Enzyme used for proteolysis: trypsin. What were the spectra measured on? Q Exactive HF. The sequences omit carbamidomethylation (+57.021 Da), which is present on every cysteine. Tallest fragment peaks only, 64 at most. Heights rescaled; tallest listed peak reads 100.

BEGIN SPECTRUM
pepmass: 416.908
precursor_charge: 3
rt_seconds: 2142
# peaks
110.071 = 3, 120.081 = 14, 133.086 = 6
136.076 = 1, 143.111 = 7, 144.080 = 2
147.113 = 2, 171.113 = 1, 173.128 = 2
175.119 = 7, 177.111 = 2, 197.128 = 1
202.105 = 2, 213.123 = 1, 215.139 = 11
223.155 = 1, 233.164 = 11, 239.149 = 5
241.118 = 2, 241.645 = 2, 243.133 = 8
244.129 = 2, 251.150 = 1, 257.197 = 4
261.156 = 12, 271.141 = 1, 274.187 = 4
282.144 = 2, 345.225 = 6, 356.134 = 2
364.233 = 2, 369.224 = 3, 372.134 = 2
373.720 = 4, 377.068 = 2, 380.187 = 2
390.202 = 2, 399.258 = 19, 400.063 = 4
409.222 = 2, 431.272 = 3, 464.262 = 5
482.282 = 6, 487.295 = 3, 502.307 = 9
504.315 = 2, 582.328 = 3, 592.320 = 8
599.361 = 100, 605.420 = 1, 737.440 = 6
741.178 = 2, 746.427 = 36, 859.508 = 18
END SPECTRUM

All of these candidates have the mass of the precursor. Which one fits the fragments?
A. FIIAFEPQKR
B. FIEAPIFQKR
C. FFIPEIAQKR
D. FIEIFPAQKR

Option D. b and y ions with a match: 3 for A, 5 for B, 3 for C and 9 for D.

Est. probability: 0.99
Assigned peaks: imm(F) at 120.081, y1+ at 175.119, IE-CO internal at 215.139, a2+ at 233.164, IE internal at 243.133, b2+ at 261.156, y6++ at 373.720, b3+ at 390.202, y3+ at 431.272, y4+ at 502.307, y5-NH3+ at 582.328, y5+ at 599.361, y6+ at 746.427, y7+ at 859.508